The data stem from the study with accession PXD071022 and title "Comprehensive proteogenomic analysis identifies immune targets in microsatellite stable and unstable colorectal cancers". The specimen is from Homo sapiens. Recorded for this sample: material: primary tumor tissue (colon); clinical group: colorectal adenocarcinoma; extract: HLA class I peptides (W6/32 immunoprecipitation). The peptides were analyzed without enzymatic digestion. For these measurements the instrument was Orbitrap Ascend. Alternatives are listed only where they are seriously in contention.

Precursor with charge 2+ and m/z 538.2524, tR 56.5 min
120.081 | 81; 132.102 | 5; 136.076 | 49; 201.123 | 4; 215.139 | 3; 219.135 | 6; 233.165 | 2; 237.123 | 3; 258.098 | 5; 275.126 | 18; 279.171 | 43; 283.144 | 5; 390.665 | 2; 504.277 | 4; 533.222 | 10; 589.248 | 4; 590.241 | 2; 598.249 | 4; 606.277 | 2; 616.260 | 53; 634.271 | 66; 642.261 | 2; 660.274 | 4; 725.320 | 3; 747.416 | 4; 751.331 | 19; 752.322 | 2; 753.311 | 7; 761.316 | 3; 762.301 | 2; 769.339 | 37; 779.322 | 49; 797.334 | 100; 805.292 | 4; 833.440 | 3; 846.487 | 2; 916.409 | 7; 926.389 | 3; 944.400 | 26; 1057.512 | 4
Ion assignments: {"132.102": "y1 +L", "279.171": "y2 +F", "275.126": "b2 +HH", "533.222": "b5 +SGN", "634.271": "b6 +T", "797.334": "b7 +Y", "944.400": "b8 +F", "616.260": "b6-H2O", "779.322": "b7-H2O", "926.389": "b8-H2O", "606.277": "a6", "769.339": "a7", "916.409": "a8", "120.081": "imm. F", "136.076": "imm. Y"}
Top hit: HHSGNTYFL (confidence 0.99)
Mods: none
Formula: C49H66N14O14
Mass error: +1.8 ppm
Bonds covered: 5 of 8
Order not fixed by the main ion series: S3-N5